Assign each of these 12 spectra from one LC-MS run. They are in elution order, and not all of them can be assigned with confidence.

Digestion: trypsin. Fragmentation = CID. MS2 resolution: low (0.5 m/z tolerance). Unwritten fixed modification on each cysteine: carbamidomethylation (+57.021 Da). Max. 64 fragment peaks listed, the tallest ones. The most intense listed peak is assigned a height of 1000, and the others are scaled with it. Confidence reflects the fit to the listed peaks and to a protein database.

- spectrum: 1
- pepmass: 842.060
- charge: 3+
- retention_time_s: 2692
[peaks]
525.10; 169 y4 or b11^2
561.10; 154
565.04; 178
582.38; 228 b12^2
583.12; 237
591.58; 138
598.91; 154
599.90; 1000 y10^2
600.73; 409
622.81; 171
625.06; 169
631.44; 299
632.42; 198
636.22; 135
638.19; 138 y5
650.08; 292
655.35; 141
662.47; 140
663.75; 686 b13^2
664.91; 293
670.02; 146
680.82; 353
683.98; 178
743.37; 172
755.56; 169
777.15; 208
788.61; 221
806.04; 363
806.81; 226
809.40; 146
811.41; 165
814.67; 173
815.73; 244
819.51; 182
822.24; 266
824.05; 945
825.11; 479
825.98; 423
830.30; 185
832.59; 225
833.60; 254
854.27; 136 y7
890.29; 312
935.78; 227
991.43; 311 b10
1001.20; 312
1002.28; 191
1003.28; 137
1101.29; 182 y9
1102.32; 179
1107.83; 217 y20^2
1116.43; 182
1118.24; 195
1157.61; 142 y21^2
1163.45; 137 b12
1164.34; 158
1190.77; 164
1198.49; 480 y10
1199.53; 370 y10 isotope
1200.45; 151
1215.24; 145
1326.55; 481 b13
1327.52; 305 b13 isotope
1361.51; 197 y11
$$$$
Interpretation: PLVISHEGASGDYPSCTDISYQK
Reliability: secure
Other possibilities: none in contention
Modified residues: only the fixed ones
Chemical formula: C109H166N28O39S
Monoisotopic mass: 2523.1588 Da

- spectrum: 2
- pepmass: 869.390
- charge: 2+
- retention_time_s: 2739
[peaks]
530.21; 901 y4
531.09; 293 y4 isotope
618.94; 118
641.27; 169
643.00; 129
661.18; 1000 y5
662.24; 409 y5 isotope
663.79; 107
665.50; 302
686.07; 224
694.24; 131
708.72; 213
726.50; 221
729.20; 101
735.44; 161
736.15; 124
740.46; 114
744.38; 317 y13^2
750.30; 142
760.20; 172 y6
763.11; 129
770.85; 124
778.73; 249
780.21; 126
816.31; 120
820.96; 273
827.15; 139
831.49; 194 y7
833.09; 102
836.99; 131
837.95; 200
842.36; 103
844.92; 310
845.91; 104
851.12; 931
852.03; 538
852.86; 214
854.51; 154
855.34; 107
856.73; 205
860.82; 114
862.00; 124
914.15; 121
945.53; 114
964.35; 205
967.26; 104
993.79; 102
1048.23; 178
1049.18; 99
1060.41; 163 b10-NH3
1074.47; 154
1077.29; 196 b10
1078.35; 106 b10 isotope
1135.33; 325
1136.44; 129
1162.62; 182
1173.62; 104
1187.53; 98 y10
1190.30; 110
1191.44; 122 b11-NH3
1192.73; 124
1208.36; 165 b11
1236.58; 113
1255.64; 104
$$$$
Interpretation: SYANN[+0.9840]NELAVMPEER
Reliability: uncertain
Other possibilities: SYAN[+0.9840]NNELAVMPEER - outside chance; SYANNN[+0.9840]ELAVMPEER - outside chance

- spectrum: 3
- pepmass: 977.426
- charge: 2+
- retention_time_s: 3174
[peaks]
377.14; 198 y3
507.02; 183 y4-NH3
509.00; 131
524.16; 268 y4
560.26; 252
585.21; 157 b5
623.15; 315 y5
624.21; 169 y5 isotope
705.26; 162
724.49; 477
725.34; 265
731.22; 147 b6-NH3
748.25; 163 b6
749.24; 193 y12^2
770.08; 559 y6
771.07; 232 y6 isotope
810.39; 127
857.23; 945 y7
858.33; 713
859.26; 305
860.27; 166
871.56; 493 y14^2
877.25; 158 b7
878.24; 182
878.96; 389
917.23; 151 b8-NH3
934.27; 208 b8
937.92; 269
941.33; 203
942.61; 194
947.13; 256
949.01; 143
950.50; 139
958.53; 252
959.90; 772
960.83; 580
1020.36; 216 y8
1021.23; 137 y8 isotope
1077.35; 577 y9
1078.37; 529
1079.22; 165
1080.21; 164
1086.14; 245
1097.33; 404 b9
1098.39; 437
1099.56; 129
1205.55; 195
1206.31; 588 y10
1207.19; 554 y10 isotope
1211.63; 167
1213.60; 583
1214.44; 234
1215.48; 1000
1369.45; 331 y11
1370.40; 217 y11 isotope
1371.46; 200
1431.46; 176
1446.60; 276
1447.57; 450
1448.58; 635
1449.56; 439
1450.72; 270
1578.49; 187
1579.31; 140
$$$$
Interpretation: LVEDQYEGYSFVM[+15.9949]N[+0.9840]DK
Reliability: probable
Other possibilities: none in contention
Modified residues: oxidation on M13 and deamidation on N14
Chemical formula: C86H124N18O32S
Monoisotopic mass: 1952.8350 Da

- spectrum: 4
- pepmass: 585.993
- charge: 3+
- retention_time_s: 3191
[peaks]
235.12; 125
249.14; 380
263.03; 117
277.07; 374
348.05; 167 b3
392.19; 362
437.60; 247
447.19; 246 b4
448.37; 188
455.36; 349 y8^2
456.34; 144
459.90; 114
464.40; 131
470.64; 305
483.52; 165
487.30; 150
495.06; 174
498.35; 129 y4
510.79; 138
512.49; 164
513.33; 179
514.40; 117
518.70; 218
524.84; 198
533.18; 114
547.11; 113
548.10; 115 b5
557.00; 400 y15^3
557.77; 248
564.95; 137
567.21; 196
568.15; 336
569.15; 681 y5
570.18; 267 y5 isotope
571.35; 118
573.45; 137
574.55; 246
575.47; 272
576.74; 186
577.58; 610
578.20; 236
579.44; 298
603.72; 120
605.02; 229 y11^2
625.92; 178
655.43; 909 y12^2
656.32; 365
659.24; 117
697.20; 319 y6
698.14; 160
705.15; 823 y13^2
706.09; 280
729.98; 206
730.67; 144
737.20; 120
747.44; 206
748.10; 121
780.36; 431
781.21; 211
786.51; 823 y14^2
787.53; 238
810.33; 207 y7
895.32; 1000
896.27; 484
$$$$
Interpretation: SPYVTALN[+0.9840]VLQAHTLK
Reliability: probable
Other possibilities: none in contention
Modified residues: deamidation on N8
Chemical formula: C80H130N20O24
Monoisotopic mass: 1754.9567 Da

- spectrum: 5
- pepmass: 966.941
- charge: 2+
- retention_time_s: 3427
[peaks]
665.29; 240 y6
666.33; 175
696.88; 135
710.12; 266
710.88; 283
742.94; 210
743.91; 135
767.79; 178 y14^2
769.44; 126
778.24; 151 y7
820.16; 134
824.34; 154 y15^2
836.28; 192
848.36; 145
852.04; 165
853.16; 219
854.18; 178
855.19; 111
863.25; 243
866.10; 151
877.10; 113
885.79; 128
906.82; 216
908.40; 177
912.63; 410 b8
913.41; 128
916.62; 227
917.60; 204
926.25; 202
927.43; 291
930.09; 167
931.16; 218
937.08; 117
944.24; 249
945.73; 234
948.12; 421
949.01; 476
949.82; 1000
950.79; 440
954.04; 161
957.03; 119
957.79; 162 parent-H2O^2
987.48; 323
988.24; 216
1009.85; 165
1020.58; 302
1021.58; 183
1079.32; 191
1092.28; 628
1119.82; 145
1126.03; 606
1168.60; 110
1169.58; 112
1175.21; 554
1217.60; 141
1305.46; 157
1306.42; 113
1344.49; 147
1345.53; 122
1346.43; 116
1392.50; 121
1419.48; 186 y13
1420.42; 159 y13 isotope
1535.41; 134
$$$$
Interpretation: VWLDPN[+0.9840]EGNEISMANSR
Reliability: outside chance
Other possibilities: VWLDPNEGN[+0.9840]EISMANSR - outside chance; VWLDPNEGNEISMAN[+0.9840]SR - outside chance

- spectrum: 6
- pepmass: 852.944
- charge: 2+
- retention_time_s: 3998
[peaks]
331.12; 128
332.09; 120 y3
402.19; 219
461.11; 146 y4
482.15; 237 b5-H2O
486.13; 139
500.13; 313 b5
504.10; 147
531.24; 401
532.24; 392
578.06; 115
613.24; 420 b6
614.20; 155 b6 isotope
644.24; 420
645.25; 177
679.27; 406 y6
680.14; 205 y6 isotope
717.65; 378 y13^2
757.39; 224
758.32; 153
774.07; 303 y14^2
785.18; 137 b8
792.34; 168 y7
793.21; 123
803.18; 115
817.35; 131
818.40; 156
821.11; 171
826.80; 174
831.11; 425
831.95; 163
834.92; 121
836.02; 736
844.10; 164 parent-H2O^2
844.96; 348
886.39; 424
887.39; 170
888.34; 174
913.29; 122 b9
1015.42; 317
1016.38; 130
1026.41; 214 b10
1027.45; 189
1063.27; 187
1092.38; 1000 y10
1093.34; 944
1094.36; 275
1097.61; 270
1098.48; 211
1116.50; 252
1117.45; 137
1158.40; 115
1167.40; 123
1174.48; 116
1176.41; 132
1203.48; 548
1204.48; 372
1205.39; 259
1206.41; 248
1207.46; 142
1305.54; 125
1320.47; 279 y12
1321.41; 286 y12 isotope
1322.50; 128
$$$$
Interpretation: SALLDIN[+0.9840]GQIFAEQGK
Reliability: probable
Other possibilities: SALLDINGQ[+0.9840]IFAEQGK - outside chance
Modified residues: deamidation on N7
Chemical formula: C75H121N19O26
Monoisotopic mass: 1703.8730 Da

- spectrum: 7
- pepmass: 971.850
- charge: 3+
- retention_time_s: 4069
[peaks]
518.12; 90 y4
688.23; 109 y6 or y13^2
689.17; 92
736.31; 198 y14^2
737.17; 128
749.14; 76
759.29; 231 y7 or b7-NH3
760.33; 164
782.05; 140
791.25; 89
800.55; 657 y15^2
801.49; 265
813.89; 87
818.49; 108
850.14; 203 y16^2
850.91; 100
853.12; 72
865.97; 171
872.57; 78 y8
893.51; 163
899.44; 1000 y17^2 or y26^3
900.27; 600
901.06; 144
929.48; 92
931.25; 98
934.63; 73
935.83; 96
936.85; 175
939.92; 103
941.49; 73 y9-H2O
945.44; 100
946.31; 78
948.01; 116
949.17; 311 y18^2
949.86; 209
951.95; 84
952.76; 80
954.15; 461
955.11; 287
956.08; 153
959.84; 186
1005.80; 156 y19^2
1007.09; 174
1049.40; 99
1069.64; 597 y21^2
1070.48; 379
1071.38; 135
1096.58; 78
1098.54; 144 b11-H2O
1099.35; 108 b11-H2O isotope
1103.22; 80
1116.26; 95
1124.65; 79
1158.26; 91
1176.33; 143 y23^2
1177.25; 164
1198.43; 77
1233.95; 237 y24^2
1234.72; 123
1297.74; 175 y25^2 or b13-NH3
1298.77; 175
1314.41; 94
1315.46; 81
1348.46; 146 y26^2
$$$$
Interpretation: SMTQN[+0.9840]NVGALVVVKPGEQTSIAGIITER
Reliability: uncertain
Other possibilities: SMTQNN[+0.9840]VGALVVVKPGEQTSIAGIITER - outside chance; SMTQ[+0.9840]NNVGALVVVKPGEQTSIAGIITER - outside chance

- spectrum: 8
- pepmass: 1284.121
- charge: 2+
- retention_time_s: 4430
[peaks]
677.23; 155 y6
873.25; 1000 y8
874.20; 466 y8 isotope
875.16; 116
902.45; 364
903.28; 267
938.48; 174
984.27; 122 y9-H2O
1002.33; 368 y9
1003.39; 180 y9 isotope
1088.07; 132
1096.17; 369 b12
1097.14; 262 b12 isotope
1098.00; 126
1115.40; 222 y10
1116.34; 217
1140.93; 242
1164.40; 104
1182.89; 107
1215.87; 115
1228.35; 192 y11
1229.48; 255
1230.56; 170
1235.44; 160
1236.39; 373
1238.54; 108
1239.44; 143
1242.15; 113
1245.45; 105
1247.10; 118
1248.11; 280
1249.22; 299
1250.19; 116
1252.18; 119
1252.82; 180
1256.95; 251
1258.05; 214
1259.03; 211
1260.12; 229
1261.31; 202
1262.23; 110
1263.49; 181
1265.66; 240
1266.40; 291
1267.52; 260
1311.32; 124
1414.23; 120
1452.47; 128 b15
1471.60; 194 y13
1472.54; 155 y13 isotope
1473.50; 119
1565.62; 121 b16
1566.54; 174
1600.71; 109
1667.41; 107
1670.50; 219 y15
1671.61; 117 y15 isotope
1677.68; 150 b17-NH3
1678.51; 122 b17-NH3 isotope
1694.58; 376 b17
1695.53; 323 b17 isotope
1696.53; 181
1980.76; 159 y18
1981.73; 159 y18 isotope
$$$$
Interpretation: ASEGGNAPNVAQGWLLEPVGDGDWK
Reliability: probable
Other possibilities: none in contention
Modified residues: none
Chemical formula: C113H167N31O38
Monoisotopic mass: 2566.2088 Da
Specificity: one end was not made by the enzyme

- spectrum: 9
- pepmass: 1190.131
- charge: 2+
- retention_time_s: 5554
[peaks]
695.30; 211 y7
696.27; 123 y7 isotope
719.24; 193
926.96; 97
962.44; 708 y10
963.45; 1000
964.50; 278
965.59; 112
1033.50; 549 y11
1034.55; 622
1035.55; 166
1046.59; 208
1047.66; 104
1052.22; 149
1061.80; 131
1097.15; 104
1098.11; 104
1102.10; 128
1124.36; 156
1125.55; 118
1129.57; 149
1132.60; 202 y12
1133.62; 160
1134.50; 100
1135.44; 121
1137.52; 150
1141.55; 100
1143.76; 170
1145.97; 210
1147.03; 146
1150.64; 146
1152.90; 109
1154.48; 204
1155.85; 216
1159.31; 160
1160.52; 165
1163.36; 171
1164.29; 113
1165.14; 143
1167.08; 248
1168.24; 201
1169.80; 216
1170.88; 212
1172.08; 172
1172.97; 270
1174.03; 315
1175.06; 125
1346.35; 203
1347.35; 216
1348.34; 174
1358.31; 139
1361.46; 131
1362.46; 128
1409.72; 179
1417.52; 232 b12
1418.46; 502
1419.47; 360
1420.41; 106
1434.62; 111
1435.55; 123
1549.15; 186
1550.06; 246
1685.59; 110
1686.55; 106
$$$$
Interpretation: ICDDLMVVDWVAPGIPIALGPK
Reliability: outside chance
Other possibilities: ERTGLWSESSTLLASSDVLISK - outside chance

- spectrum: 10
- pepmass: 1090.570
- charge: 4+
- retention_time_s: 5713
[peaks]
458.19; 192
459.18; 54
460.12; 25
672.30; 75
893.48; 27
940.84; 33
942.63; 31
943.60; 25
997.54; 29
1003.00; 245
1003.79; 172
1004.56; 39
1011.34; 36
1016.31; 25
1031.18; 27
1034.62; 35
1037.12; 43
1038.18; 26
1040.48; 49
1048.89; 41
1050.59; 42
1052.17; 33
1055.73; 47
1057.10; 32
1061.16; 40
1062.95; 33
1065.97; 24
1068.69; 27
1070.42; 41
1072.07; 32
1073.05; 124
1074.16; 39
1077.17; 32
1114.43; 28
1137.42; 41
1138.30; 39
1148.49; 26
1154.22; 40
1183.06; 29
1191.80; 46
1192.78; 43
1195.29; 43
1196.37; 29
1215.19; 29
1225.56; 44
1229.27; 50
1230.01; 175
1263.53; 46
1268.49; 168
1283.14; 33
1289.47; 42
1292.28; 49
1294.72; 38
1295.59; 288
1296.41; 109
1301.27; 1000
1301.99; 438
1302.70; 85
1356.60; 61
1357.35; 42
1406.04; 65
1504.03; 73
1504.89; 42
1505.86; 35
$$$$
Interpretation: unknown

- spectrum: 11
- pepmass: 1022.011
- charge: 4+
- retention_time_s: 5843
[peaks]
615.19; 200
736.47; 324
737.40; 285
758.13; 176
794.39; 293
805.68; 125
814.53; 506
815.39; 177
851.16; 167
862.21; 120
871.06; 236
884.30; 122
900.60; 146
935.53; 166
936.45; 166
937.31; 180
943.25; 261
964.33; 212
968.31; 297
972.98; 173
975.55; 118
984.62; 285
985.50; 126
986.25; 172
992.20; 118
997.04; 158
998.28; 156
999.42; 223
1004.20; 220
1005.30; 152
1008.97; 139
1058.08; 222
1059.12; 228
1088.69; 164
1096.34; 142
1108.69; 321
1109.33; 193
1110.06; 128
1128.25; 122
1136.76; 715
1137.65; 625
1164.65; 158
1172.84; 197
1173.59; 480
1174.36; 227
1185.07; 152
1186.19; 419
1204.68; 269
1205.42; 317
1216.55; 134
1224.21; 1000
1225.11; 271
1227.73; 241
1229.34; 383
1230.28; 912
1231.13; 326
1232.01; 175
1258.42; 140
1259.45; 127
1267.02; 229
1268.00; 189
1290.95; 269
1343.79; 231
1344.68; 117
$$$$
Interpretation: no confident match

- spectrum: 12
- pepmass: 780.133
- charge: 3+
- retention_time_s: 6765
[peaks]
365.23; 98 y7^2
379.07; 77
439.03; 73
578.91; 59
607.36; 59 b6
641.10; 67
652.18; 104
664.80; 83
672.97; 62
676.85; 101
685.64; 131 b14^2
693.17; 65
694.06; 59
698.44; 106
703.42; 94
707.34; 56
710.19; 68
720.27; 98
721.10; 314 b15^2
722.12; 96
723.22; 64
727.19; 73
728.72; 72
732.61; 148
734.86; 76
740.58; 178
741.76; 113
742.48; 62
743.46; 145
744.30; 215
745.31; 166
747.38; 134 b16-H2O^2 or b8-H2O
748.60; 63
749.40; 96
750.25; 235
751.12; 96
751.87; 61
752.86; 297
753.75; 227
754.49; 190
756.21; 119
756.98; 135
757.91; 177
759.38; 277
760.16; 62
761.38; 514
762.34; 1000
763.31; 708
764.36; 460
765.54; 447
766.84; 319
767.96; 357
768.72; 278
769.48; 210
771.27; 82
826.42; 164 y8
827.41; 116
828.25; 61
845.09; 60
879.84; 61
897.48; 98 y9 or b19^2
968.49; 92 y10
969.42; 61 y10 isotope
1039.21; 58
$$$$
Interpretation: ILPVLASALEFGSAAAPALTALLK via the M+1 peak
Reliability: favoured
Other possibilities: none in contention